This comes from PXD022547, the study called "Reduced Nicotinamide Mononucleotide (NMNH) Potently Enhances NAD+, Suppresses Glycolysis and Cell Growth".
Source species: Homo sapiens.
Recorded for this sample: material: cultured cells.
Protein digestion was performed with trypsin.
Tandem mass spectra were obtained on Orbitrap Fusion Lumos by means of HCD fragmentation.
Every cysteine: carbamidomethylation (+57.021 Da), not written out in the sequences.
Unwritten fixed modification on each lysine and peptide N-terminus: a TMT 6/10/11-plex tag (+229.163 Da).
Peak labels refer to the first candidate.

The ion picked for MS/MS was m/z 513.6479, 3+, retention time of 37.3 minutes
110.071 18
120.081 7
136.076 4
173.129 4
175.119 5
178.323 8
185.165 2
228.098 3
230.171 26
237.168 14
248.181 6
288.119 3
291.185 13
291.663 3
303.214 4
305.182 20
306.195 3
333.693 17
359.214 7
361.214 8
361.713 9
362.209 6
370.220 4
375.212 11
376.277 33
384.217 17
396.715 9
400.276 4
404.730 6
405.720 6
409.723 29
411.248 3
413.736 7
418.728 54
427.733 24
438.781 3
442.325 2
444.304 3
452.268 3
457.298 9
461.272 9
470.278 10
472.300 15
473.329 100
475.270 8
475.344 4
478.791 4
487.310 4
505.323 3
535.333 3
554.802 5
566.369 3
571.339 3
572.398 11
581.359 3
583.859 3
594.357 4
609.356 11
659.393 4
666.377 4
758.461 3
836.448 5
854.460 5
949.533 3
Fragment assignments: 376.277 = y1 | 473.329 = y2 | 237.168 = y2 2+ | 572.398 = y3 | 359.214 = b1 | 472.300 = b2 | 609.356 = b3 | 305.182 = b3 2+ | 666.377 = b4 | 333.693 = b4 2+ | 384.217 = b5 2+ | 854.460 = b6 | 427.733 = b6 2+ | 375.212 = b5-H2O 2+ | 836.448 = b6-H2O | 418.728 = b6-H2O 2+ | 949.533 = b7-H2O | 475.270 = b7-H2O 2+ | 444.304 = a2 | 581.359 = a3 | 110.071 = imm H | 230.171 = cleaved tag
Suggested sequence: ELHGTSIVPK
Estimated confidence: 0.99
Runners-up: -
Modified residues: only the fixed ones; Molecular formula: C64[13C]8H121N15[15N]2O19; Monoisotopic mass: 1537.9234 Da; Intensity explained: 63%; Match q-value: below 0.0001; Protein: Lysine-specific demethylase 2A (KDM2A, Q9Y2K7); Residues: 809-818; Taxon: Homo sapiens; Measured neutral mass: 1537.922 Da; Order taken from the database: none